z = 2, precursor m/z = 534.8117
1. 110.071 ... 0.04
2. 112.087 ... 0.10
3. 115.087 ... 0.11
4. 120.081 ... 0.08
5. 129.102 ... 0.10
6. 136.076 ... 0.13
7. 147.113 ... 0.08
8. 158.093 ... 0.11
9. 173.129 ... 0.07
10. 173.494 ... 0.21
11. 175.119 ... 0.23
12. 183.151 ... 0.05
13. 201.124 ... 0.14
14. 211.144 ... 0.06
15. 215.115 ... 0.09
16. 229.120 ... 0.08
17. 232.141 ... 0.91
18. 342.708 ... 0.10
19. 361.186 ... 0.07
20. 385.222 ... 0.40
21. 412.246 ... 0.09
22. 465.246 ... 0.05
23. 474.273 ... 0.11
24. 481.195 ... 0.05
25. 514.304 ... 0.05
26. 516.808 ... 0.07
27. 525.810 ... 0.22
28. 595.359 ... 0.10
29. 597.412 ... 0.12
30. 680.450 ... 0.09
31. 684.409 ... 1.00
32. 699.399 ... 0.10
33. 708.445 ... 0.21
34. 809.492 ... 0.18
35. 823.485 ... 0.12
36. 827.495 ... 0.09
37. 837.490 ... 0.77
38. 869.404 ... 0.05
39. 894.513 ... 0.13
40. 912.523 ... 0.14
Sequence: [Formyl]-SIRPLLEGR
Confidence in the match: 0.75
Other contenders: S[Formyl]IRPLLEGR (confidence 0.10)
These differ only in where the modification sits.
Protein match: ATP-dependent RNA helicase DDX18 (DDX18, Q9NVP1)
Fragment annotation under the best match:
112.087: imm. R-NH3
158.093: y(1)-NH3
175.119: y(1)
183.151: internal-PL-CO
201.124: a(2)
211.144: internal-PL
215.115: y(2)-NH3
229.120: b(2)
232.141: y(2)
342.708: y(6)++
361.186: y(3)
385.222: b(3)
412.246: y(7)-NH3++
465.246: b(4)-NH3
474.273: y(4)
525.810: prec-H2O++
595.359: b(5)
680.450: a(6)
684.409: y(6)
708.445: b(6)
809.492: a(7)
823.485: y(7)-NH3
837.490: b(7)
894.513: b(8)

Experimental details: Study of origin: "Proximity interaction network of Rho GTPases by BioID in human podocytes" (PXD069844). This sample is of Homo sapiens origin. Sample details: material: immortalized podocytes, streptavidin pulldown; treatment: BioID bait Cdc42; genotype: wild type. Proteolysis was carried out with trypsin. Source instrument: Orbitrap Fusion.